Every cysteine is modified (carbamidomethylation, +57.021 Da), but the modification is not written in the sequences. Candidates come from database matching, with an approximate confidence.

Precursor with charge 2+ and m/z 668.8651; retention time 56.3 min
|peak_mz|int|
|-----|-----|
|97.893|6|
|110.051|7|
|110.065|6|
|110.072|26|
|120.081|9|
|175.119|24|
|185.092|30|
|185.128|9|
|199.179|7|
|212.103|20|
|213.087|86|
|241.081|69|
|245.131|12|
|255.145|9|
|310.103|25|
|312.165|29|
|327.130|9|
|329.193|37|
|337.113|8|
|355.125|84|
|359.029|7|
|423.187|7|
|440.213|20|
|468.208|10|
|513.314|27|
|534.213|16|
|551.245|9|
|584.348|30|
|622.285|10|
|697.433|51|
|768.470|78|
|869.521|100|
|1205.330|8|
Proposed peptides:
- [Gln->pyro-Glu]-QELNTIASKPPR 60%
- [Gln->pyro-Glu]-QELNTAISKPPR 15%
- [Gln->pyro-Glu]-QENLTIASKPPR 10%
Marked peaks for the first candidate:
ion	m/z
y1	175.119
int(IA)	185.128
a2	213.087
b2	241.081
y2-NH3	255.145
a4	440.213
b4	468.208
b5-H2O	551.245
y5	584.348
y7	768.470
y8	869.521

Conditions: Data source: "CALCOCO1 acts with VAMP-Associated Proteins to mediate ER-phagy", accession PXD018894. Sample from Homo sapiens. The sample: strain: Flp-In T-REx HEK293; material: cell lysate; genotype: stable expression of EGFP-CALCOCO1; treatment: bait: EGFP-CALCOCO1; extract: GFP immunoprecipitate. Digested with trypsin. Note that the data were acquired on Q Exactive with HCD fragmentation.